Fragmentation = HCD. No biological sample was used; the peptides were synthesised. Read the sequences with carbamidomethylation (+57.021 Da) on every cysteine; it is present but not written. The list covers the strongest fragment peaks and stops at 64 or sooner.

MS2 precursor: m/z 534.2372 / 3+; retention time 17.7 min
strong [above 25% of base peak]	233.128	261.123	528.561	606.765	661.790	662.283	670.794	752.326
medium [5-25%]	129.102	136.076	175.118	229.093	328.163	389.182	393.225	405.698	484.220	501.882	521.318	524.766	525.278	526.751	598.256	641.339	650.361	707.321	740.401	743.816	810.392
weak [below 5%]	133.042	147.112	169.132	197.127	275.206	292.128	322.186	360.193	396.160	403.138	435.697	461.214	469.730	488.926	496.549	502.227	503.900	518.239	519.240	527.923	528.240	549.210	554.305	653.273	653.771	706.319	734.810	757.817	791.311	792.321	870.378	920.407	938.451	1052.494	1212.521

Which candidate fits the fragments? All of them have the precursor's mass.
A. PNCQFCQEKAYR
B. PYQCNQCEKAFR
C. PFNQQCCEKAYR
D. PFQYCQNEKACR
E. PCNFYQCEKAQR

The answer is B.

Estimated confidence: 99%
Labelled peaks:
133.04  imm. C(cam)
136.08  imm. Y
175.12  y1
233.13  a2
261.12  b2
292.13  YQ internal
322.19  y2
389.18  b3
393.23  y3
403.14  QCN internal
405.70  y6²⁺
461.21  y7-NH3²⁺
469.73  y7²⁺
501.88  y11³⁺
518.24  y8-NH3²⁺
521.32  y4
526.75  y8²⁺
528.24  prec-H2O³⁺
528.56  prec-NH3³⁺
549.21  b4
598.26  y9-NH3²⁺
606.77  y9²⁺
650.36  y5
661.79  y10-H2O²⁺
662.28  y10-NH3²⁺
670.79  y10²⁺
743.82  y11-NH3²⁺
752.33  y11²⁺
791.31  b6
810.39  y6
938.45  y7
1052.49  y8
1212.52  y9